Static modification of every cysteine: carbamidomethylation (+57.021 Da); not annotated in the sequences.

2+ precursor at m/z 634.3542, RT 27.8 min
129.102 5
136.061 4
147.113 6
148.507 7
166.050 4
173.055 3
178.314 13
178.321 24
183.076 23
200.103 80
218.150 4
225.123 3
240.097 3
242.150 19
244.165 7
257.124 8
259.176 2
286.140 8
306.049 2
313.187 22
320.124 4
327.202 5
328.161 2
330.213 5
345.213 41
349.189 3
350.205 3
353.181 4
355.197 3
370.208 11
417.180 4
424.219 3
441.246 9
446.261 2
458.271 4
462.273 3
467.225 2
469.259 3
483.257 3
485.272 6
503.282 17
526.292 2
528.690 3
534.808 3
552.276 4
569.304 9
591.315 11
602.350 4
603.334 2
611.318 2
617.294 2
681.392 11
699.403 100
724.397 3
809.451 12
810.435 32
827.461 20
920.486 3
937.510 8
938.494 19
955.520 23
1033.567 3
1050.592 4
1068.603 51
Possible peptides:
#1 AQLQQPVGTPTK (prob. 0.99)
Modifications: none; Precursor error: +0.5 ppm; Bonds covered: 9 of 11; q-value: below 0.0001; Order taken from the database: A1-Q2, P10-T11
Assigned peaks: 147.113 -> y1 | 345.213 -> y3 | 446.261 -> y4 | 503.282 -> y5 | 602.350 -> y6 | 699.403 -> y7 | 350.205 -> y7(2+) | 827.461 -> y8 | 955.520 -> y9 | 1068.603 -> y10 | 534.808 -> y10(2+) | 200.103 -> b2 | 313.187 -> b3 | 441.246 -> b4 | 569.304 -> b5 | 129.102 -> y1-H2O | 327.202 -> y3-H2O | 485.272 -> y5-H2O | 681.392 -> y7-H2O | 809.451 -> y8-H2O | 810.435 -> y8-NH3 | 937.510 -> y9-H2O | 938.494 -> y9-NH3 | 469.259 -> y9-H2O(2+) | 1050.592 -> y10-H2O | 526.292 -> y10-NH3(2+) | 183.076 -> b2-NH3 | 424.219 -> b4-NH3 | 552.276 -> b5-NH3 | 242.150 -> int. QL | 257.124 -> int. QQ | 355.197 -> int. PVGT | 370.208 -> int. QLQ

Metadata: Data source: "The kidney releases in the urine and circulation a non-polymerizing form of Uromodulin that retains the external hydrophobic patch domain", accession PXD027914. Enzyme: trypsin. Fragmentation by HCD.